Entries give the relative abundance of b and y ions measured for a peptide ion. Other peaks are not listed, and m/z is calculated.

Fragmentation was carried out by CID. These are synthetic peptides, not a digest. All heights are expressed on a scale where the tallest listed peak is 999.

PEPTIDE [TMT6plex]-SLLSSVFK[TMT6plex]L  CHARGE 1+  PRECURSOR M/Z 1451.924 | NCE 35
430.286:20 "b2"
489.360:60 "y2"
543.370:70 "b3"
630.402:60 "b4"
636.428:150 "y3"
717.434:110 "b5"
735.497:50 "y4"
816.503:160 "b6"
822.529:70 "y5"
909.561:140 "y6"
963.571:220 "b7"
1022.645:80 "y7"
1135.729:90 "y8"
1320.829:999 "b8"

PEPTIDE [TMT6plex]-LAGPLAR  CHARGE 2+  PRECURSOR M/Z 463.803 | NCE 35
175.119:480 "y1"
228.650:170 "y4++"
246.156:20 "y2"
343.254:430 "b1"
414.291:300 "b2"
456.293:120 "y4"
471.313:539 "b3"
513.314:300 "y5"
568.366:70 "b4"
584.352:849 "y6"
681.450:999 "b5"
752.487:829 "b6"

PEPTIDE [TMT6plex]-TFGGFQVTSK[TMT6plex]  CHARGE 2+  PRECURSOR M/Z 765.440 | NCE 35
331.218:390 "b1"
376.276:869 "y1"
463.308:470 "y2"
478.286:390 "b2"
498.290:30 "y7++"
535.308:210 "b3"
564.355:999 "y3"
592.329:280 "b4"
600.335:440 "y9++"
663.424:529 "y4"
739.398:370 "b5"
791.482:380 "y5"
867.456:699 "b6"
938.551:270 "y6"
966.525:539 "b7"
995.572:310 "y7"
1052.594:719 "y8"
1067.572:210 "b8"
1154.604:220 "b9"
1199.662:509 "y9"

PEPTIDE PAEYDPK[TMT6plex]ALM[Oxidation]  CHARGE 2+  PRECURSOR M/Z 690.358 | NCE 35
279.137:26 "y2"
298.140:131 "b3"
350.174:13 "y3"
402.746:53 "y5++"
460.260:26 "y6++"
461.203:105 "b4"
515.774:53 "b7++"
541.791:39 "y7++"
551.293:171 "b8++"
576.230:723 "b5"
606.313:79 "y8++"
607.835:631 "b9++"
641.831:39 "y9++"
673.283:39 "b6"
707.432:26 "y4"
804.485:999 "y5"
919.512:250 "y6"
1030.541:39 "b7"
1082.575:131 "y7"
1101.578:53 "b8"
1211.618:53 "y8"
1214.662:39 "b9"

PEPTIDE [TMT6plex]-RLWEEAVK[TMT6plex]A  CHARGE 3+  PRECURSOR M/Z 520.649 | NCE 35
386.271:154 "b1"
407.742:768 "b4++"
447.313:922 "y2"
472.264:999 "b5++"
499.355:845 "b2"
507.782:615 "b6++"
546.381:538 "y3"
557.316:384 "b7++"
617.418:692 "y4"
746.461:384 "y5"
1014.557:77 "b6"
1113.625:77 "b7"

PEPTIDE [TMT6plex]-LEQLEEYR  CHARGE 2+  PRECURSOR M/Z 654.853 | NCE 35
338.182:699 "y2"
343.254:80 "b1"
467.225:190 "y3"
472.297:160 "b2"
596.267:30 "y4"
600.355:130 "b3"
709.352:30 "y5"
713.440:140 "b4"
837.410:110 "y6"
842.482:450 "b5"
966.453:160 "y7"
971.525:999 "b6"
1134.588:130 "b7"